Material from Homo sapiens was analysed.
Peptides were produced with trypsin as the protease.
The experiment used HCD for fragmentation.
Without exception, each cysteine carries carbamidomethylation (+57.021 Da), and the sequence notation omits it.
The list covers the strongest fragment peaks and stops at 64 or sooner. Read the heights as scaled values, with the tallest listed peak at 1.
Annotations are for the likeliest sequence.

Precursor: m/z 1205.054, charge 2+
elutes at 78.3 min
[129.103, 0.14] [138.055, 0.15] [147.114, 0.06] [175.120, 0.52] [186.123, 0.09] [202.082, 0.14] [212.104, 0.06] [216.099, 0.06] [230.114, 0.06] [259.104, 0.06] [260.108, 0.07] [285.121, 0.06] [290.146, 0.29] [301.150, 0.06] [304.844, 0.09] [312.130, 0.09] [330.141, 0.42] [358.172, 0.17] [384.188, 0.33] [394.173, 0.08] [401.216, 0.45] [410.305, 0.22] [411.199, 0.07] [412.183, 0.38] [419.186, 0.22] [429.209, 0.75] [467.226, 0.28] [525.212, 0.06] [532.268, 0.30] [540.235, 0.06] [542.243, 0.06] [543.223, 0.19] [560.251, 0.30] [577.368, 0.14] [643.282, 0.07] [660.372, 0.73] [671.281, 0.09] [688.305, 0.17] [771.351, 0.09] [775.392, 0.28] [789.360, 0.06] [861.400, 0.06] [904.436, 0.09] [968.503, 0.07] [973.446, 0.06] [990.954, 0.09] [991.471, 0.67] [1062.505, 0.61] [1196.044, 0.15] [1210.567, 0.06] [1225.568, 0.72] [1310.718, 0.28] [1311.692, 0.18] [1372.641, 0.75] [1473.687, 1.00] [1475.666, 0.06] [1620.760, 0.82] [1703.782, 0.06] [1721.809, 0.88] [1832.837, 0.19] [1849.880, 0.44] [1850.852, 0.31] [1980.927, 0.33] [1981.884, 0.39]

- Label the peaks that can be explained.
  175.120 y1
290.146 y2
419.186 y3
532.268 y4
660.372 y5
775.392 y6
904.436 y7
991.471 y8
1062.505 y9
1225.568 y10
1372.641 y11
1473.687 y12
1620.760 y13
1721.809 y14
861.400 y14++
1849.880 y15
1980.927 y16
990.954 y16++
216.099 b3
330.141 b4
429.209 b5
560.251 b6
688.305 b7
789.360 b8
973.446 y8-H2O
1703.782 y14-H2O
1832.837 y15-NH3
312.130 b4-H2O
411.199 b5-H2O
412.183 b5-NH3
542.243 b6-H2O
543.223 b6-NH3
671.281 b7-NH3
771.351 b8-H2O
401.216 a5
1196.044 p-H2O++
202.082 internal SN
212.104 internal QT-H2O
230.114 internal QT
259.104 internal GSN
260.108 internal MQ
301.150 internal SNV
358.172 internal GSNV

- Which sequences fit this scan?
  AGSNVMQTFTFYASEDKLEN[+0.9840]R 99%

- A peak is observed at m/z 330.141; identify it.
  What appears at m/z 330.141 is b4, namely the first 4 residues (AGSN), charge 1+.